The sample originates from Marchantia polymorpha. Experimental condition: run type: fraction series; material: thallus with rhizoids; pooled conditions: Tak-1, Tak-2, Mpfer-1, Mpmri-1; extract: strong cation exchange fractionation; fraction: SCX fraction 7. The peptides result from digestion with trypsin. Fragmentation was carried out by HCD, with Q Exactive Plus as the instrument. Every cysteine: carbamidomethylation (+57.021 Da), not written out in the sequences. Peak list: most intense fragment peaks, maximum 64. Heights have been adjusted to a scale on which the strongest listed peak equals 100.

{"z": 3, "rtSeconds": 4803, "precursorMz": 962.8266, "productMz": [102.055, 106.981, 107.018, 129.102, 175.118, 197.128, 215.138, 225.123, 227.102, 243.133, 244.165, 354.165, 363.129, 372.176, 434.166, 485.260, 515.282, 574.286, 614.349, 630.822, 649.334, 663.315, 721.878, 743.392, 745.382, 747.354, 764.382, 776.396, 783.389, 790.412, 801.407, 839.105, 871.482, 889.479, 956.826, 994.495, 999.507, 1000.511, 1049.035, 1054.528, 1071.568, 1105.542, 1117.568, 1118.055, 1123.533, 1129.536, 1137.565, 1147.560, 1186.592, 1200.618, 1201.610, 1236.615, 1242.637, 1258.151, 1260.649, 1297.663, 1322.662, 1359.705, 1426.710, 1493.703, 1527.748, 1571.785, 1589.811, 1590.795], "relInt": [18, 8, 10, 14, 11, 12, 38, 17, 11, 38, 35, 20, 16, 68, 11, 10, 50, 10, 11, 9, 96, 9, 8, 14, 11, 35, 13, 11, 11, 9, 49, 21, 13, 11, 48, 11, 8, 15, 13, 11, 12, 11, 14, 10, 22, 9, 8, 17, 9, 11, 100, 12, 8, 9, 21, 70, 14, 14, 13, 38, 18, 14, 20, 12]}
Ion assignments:
ion	m/z
y2	244.17
y5	515.28
y6	614.35
y7	743.39
y8	871.48
y10	1071.57
y11	1200.62
y12	1297.66
y12++	649.33
y13	1426.71
y14	1527.75
y14++	764.38
y18++	999.51
y19++	1049.04
y20++	1117.57
y22++	1201.61
y23++	1258.15
y23+++	839.11
y24++	1322.66
b2	243.13
b3	372.18
b4	485.26
b7	790.41
b8	889.48
b10	1147.56
b10++	574.29
b11	1260.65
b11++	630.82
b12	1359.71
b14	1589.81
b21++	1186.59
y1-H2O	129.10
y10-NH3	1054.53
b2-H2O	225.12
b3-H2O	354.17
b9-H2O	1000.51
b10-H2O	1129.54
b11-H2O	1242.64
b13-H2O++	721.88
b14-H2O	1571.79
a1	102.06
a2	215.14
p-H2O+++	956.83
internal-VP	197.13
internal-EP	227.10
Match: EIELPAHVEEIVTEPEAEKEVPSSPK 0.99
Modifications: none
Chemical formula: C127H204N30O46
Calculated monoisotopic mass: 2885.4546 Da
Precursor mass error: +1.2 ppm
Intensity explained: 77%
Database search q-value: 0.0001
Source protein: Uncharacterized protein (MARPO_0081s0068, A0A2R6WKH0)
Protein positions: 2398-2423
Species: Marchantia polymorpha
Neutral mass: 2885.458 Da
Order taken from the database: E1-I2, P5-A6, A17-E18, P22-S24, P25-K26